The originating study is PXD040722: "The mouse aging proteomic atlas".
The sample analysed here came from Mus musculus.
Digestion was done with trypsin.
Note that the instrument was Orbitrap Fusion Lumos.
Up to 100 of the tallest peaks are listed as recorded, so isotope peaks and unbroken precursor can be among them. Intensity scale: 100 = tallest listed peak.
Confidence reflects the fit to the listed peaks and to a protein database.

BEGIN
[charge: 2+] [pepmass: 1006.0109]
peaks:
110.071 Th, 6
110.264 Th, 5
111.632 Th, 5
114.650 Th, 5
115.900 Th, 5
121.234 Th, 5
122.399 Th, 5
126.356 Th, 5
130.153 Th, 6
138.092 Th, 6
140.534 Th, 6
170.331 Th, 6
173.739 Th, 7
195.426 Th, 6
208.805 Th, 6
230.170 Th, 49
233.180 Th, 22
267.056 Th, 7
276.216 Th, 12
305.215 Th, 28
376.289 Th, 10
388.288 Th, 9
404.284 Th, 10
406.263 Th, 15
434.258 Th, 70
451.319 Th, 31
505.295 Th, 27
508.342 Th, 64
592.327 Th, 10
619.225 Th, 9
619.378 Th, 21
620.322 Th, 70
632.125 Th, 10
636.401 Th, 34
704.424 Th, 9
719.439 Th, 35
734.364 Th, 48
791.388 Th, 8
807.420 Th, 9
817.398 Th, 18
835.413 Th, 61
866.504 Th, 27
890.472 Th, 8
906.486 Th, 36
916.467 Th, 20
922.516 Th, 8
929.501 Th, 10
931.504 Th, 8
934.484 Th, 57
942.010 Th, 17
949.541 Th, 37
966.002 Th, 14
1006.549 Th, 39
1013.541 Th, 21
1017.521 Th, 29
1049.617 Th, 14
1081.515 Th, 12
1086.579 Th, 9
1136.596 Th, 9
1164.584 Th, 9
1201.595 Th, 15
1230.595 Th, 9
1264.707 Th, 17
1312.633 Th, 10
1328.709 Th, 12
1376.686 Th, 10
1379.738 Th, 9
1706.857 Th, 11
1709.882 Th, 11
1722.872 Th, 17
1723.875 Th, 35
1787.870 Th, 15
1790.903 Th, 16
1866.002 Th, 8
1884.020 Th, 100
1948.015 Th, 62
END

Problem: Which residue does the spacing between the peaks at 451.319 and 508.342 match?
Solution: Gap: 57.023 | Match: glycine (G) | Residue mass: 57.021

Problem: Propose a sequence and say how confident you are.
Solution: (+304.21)-EADNTVM(+15.99)FM(+15.99)QGK(+304.21) [99%]

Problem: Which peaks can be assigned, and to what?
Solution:
* 305.215 = cleaved tag
* 406.263 = a1
* 434.258 = b1
* 451.319 = y1
* 505.295 = b2
* 508.342 = y2
* 592.327 = a3
* 619.378 = y3-NH3
* 620.322 = b3
* 636.401 = y3
* 719.439 = y4-CH4SO
* 734.364 = b4
* 807.420 = a5
* 817.398 = b5-H2O
* 835.413 = b5
* 866.504 = y5-CH4SO
* 906.486 = a6
* 916.467 = b6-H2O
* 934.484 = b6
* 1013.541 = y6-CH4SO
* 1017.521 = b7-CH4SO
* 1081.515 = b7
* 1164.584 = b8-CH4SO

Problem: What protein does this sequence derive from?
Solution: Inhibitor of nuclear factor kappa-B kinase subunit alpha (Chuk, Q60680), residues 634 to 645.

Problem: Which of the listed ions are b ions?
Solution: b1, b2, b3, b4, b5, b6 and b7.

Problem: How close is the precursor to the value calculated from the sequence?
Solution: The theoretical m/z is 1006.0096, which gives an error of +1.2 ppm.

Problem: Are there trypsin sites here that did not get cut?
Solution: No site was missed.